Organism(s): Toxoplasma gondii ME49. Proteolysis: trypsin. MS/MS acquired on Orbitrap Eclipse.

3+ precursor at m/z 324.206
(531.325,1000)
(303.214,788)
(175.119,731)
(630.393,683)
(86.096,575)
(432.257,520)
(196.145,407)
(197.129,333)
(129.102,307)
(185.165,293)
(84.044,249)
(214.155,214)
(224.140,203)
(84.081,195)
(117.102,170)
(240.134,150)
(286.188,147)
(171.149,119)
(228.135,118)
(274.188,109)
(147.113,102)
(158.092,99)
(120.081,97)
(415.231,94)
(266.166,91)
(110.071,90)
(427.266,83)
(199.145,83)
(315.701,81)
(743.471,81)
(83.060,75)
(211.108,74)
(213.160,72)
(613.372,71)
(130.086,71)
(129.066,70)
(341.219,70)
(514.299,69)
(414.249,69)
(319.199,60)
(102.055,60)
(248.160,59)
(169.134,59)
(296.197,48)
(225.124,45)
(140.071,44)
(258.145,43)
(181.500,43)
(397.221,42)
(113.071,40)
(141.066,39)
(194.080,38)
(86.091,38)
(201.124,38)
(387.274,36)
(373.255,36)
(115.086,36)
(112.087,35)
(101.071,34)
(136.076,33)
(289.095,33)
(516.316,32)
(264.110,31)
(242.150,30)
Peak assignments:
m/z 175.119: y1 +R
m/z 303.214: y2 +K
m/z 432.257: y3 +E
m/z 531.325: y4 +V
m/z 266.166: y4++
m/z 630.393: y5 +V
m/z 315.701: y5++
m/z 228.135: b2 +VQ
m/z 341.219: b3 +L
m/z 158.092: y1-NH3
m/z 286.188: y2-NH3
m/z 414.249: y3-H2O
m/z 415.231: y3-NH3
m/z 514.299: y4-NH3
m/z 613.372: y5-NH3
m/z 427.266: y7-H2O++
m/z 211.108: b2-NH3
m/z 171.149: int VV-CO
m/z 185.165: int LV-CO
m/z 199.145: int VV
m/z 213.160: int LV
m/z 214.155: int QL-CO
m/z 240.134: int EK-H2O
m/z 242.150: int QL
m/z 258.145: int EK
m/z 84.044: imm(E-H2O)
m/z 84.081: imm(K-NH3)
m/z 86.096: imm(L/I)
m/z 101.071: imm(Q)
m/z 102.055: imm(E)
m/z 112.087: imm(R-NH3)
Candidates: {"VQLVVEKR": "almost certain, 99%"}
PTMs: none
Formula: C43H79N13O12
Monoisotopic mass: 969.5971 Da
Matched intensity: 70%
Bond coverage: 6 of 7
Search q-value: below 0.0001
Protein: Eukaryotic translation initiation factor 3 subunit C (TGME49_294620, S8GL66)
Location: 319-326
Species: Toxoplasma gondii
Neutral mass: 969.596 Da
Order taken from the database: V1-Q2